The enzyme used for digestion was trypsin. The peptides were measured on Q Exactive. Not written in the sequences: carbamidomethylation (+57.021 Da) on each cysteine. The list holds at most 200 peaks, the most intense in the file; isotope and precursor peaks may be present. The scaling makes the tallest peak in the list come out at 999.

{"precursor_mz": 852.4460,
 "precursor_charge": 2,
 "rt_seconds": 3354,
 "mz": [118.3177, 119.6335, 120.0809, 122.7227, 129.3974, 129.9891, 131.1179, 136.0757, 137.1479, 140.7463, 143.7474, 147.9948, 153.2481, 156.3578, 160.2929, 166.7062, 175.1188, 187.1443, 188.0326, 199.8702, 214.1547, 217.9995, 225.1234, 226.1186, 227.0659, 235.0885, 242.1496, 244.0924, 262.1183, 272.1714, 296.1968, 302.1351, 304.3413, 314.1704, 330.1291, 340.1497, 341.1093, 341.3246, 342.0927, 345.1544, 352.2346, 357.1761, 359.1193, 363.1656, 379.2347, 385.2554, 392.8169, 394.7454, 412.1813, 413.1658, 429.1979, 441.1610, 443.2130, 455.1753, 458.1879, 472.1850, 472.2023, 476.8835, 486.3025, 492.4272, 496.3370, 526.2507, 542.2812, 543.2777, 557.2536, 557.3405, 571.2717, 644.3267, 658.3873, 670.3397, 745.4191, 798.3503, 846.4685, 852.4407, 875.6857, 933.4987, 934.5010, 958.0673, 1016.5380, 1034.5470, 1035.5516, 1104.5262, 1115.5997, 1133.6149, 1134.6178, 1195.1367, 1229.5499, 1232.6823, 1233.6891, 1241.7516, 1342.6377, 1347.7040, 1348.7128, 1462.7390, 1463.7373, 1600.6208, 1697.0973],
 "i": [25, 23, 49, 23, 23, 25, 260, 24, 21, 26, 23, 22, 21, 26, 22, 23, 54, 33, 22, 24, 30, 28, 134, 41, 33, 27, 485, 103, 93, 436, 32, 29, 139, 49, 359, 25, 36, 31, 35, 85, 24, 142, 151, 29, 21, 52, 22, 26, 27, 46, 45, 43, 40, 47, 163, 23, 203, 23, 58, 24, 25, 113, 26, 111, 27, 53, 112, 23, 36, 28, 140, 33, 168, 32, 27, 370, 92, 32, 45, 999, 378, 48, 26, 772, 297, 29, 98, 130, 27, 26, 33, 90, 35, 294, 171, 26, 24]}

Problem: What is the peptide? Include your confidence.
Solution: LQDDVVTSTSTATIPR (confident, 99%)

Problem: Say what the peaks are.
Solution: 1034.5470 = y10+, 1133.6149 = y11+, 242.1496 = b2+, 272.1714 = y2+, 1035.5516 = y10+ isotope, 933.4987 = y9+, 330.1291 = int. DDV, 1134.6178 = y11+ isotope, 1462.7390 = y14+, 472.2023 = b4+, 1463.7373 = y14+ isotope, 846.4685 = y8+, 458.1879 = int. QDDV, 359.1193 = int. QDD, 357.1761 = b3+, 745.4191 = y7+, 225.1234 = b2-NH3+, 1232.6823 = y12+, 571.2717 = b5+, 543.2777 = a5+, 244.0924 = int. QD, 934.5010 = y9+ isotope, 1347.7040 = y13+, 486.3025 = y4+, 175.1188 = y1+, 557.3405 = y5+, 385.2554 = y3+, 314.1704 = int. DVV, 455.1753 = b4-NH3+, 429.1979 = int. DDVV, 1016.5380 = y10-H2O+, 658.3873 = y6+, 1348.7128 = y13+ isotope, 852.4407 = precursor++, 214.1547 = a2+, 670.3397 = b6+, 1233.6891 = y12+ isotope, 1115.5997 = y11-H2O+, 340.1497 = b3-NH3+

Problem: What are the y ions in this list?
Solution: y1, y2, y3, y4, y5, y6, y7, y8, y9, y10, y11, y12, y13 and y14.